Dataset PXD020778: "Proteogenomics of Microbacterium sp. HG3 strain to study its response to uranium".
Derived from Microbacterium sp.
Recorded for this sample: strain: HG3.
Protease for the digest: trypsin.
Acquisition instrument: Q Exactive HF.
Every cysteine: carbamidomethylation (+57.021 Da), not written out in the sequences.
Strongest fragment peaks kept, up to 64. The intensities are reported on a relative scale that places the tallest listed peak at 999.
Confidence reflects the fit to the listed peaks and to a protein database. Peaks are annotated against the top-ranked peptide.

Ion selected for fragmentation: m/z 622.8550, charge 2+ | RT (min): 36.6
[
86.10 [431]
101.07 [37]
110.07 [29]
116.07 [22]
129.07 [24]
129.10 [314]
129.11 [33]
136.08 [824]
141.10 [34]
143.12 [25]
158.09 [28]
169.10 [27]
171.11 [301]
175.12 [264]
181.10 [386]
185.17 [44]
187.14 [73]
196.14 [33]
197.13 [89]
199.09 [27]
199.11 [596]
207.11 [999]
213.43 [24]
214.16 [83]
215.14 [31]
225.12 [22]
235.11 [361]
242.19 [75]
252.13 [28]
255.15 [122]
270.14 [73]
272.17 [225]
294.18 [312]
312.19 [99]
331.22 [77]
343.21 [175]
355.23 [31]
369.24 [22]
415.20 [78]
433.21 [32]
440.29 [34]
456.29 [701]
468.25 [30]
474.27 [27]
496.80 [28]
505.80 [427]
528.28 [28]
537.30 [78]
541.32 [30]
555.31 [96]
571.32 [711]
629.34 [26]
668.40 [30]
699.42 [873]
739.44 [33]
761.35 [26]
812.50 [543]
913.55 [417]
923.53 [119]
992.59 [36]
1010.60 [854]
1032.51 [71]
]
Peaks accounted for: 86.10 (Imm-L/I), 129.11 (Imm-R), 136.08 (Imm-Y), 141.10 (int(AP-CO)), 158.09 (y1-NH3), 169.10 (int(AP)), 171.11 (int(PT-CO)), 175.12 (y1), 181.10 (int(PT-H2O)), 187.14 (int(TI-CO)), 197.13 (int(TI-H2O)), 199.11 (int(PT)), 207.11 (a2), 215.14 (int(TI)), 235.11 (b2), 242.19 (int(IK)), 252.13 (int(APT-H2O)), 255.15 (y2-NH3), 270.14 (int(APT)), 272.17 (y2), 294.18 (int(PTI-H2O)), 312.19 (int(PTI)), 343.21 (y3), 415.20 (b4-H2O), 433.21 (b4), 440.29 (int(PTIK)), 456.29 (y4), 505.80 (y9(2+)), 528.28 (b5-H2O), 541.32 (y10(2+)), 555.31 (int(PTIKD)), 571.32 (y5), 668.40 (int(PTIKDL)), 699.42 (y6), 812.50 (y7), 913.55 (y8), 992.59 (y9-H2O), 1010.60 (y9)
Peptide: YAPTIKDLAPR [almost certain, 99%]
Mods: none
Molecular formula: C57H93N15O16
Calculated monoisotopic mass: 1243.6925 Da
Error: +2.4 ppm
Intensity explained: 89%
Bond coverage: 10 of 10
Stretches of unproven order: none